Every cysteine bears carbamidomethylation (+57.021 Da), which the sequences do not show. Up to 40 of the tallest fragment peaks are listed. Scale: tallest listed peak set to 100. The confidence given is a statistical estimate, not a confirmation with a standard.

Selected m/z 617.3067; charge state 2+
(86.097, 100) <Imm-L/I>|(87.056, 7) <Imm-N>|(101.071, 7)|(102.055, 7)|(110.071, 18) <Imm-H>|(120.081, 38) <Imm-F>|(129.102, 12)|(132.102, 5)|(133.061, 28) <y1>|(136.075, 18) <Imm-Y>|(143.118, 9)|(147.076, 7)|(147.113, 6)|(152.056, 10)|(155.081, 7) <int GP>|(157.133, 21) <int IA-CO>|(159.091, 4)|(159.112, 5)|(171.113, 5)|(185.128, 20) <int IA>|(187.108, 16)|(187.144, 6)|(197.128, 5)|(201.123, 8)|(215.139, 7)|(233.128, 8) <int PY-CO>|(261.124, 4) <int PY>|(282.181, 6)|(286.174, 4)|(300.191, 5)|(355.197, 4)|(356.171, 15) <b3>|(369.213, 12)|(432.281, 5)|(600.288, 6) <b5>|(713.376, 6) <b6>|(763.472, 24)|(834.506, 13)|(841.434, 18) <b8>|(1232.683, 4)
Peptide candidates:
* AFHPFIAGPYN - secure, 99%
Modified residues: none | Chemical formula: C61H80N14O14 | Calculated monoisotopic mass: 1232.5978 Da | Share of listed intensity explained: 61% | Protein's organism: Mus musculus | Observed mass: 1232.599 Da

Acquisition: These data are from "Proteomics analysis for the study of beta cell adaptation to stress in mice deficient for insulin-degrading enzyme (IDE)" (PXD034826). The sample was obtained from Mus musculus. Experimental condition: strain: NOD; material: pancreatic islets. Digestion: trypsin. Spectra from timsTOF. The peak lists were processed by MaxQuant, which moves fragments of known charge to their 1+ m/z.